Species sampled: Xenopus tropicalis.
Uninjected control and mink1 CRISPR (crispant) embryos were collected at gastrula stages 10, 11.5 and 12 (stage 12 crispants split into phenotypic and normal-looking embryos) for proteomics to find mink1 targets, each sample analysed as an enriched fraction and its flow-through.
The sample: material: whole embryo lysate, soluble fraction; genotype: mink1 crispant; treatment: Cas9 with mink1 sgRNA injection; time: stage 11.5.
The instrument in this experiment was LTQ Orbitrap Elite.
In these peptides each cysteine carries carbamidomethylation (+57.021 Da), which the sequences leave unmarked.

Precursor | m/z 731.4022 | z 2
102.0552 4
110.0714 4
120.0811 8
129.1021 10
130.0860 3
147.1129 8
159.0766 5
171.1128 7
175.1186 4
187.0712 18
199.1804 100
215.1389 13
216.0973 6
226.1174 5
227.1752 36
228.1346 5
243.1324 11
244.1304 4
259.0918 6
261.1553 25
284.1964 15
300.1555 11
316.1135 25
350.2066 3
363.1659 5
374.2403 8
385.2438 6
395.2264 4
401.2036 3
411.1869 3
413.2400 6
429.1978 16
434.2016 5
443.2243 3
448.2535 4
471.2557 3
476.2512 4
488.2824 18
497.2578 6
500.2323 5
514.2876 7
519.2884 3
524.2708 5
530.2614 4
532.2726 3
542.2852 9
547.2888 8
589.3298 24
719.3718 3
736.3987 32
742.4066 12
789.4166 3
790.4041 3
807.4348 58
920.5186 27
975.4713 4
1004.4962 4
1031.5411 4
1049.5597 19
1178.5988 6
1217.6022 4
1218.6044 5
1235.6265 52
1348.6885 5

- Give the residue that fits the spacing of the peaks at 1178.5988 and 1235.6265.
  Spacing 57.0277 -> glycine (G), residue mass 57.0215.

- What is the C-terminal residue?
  Lysine [K].

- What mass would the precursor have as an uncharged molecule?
  1460.790 Da, found by subtracting 1.00728 from the m/z and multiplying the difference by 2.

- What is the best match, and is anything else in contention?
  LLGQ[+0.9840]EIAFTNINK, 99%

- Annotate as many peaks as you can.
  199.18: a2
807.43: y7
1235.63: y11
227.18: b2
736.40: y6
920.52: y8
261.16: y2
316.11: int GQ[+0.9840]E
589.33: y5
1049.56: y9
488.28: y4
187.07: int GQ[+0.9840]
429.20: int LGQ[+0.9840]E
284.20: b3
215.14: int EI-CO
243.13: int EI
300.16: int LGQ[+0.9840]
129.10: y1-H2O
542.29: b5
120.08: imm. F
374.24: y3
147.11: y1
171.11: int LG
514.29: a5
1178.60: y10
216.10: int TN
385.24: a4
413.24: b4
259.09: int Q[+0.9840]E
228.13: int NI
363.17: int FTN
1218.60: y11-NH3
524.27: b5-H2O
159.08: int GQ[+0.9840]-CO
434.20: int AFTN
244.13: y2-NH3
102.06: imm. E
476.25: int FTNI
395.23: b4-H2O
443.22: int TNIN
130.09: y1-NH3
790.40: y7-NH3
719.37: y6-NH3
471.26: y4-NH3

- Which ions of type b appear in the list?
  b2, b3, b4 and b5.

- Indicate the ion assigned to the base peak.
  The ion observed at m/z 199.1804 is a2. It represents the first 2 residues (LL), charge 1+, minus CO.